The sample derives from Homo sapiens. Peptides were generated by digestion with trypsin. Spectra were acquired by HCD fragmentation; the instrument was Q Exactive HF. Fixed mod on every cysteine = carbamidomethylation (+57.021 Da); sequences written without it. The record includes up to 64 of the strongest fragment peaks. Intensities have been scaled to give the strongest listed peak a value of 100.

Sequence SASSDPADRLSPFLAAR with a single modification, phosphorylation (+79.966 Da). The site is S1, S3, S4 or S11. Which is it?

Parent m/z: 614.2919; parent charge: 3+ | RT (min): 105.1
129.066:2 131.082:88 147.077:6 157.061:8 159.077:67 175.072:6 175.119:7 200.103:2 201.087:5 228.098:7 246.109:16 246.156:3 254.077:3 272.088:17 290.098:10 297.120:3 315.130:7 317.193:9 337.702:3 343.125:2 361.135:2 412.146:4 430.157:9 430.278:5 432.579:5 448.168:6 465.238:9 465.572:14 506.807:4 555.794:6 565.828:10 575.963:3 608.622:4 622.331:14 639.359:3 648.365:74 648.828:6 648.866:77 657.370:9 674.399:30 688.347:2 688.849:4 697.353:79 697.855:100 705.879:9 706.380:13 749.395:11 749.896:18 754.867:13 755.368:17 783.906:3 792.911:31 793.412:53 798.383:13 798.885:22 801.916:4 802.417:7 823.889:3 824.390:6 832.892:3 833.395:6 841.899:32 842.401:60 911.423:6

With the modification at S11, the peptide reads SASSDPADRLS[+79.9663]PFLAAR. What is seen for b5 at 448.168, y12(2+) at 697.353 and y13(2+) at 754.867 fits S11 and does not fit S4. Placement on S11 fits b3 at 246.109, y12(2+) at 697.353 and y14(2+) at 798.383; placement on S3 does not. ion(s): b2 at 159.077, y12(2+) at 697.353 and y15(2+) at 841.899 | fits: S11 | does not fit: S1.

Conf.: confident
Identified fragments:
| m/z | ion |
|---|---|
| 175.12 | y1 |
| 246.16 | y2 |
| 317.19 | y3 |
| 430.28 | y4 |
| 674.40 | y6 |
| 337.70 | y6(2+) |
| 555.79 | y9(2+) |
| 648.83 | y11(2+) |
| 697.35 | y12(2+) |
| 754.87 | y13(2+) |
| 798.38 | y14(2+) |
| 841.90 | y15(2+) |
| 159.08 | b2 |
| 246.11 | b3 |
| 448.17 | b5 |
| 657.37 | y6-NH3 |
| 506.81 | y9-H3PO4(2+) |
| 648.37 | y12-H3PO4(2+) |
| 688.35 | y12-H2O(2+) |
| 705.88 | y13-H3PO4(2+) |
| 749.40 | y14-H3PO4(2+) |
| 792.91 | y15-H3PO4(2+) |
| 832.89 | y15-H2O(2+) |
| 228.10 | b3-H2O |
| 315.13 | b4-H2O |
| 430.16 | b5-H2O |
| 131.08 | a2 |
| 608.62 | precursor-NH3(3+) |
| 147.08 | internal SS-CO |
| 157.06 | internal SS-H2O |
| 175.07 | internal SS |
| 272.09 | internal SSD-H2O |
| 290.10 | internal SSD |
| 361.14 | internal ASSD |
| 648.87 | y12-H3PO4(2+) 13C |
| 688.85 | y12-H2O(2+) 13C |
| 697.86 | y12(2+) 13C |
| 706.38 | y13-H3PO4(2+) 13C |
| 749.90 | y14-H3PO4(2+) 13C |
| 755.37 | y13(2+) 13C |
| 793.41 | y15-H3PO4(2+) 13C |
| 798.89 | y14(2+) 13C |
| 842.40 | y15(2+) 13C |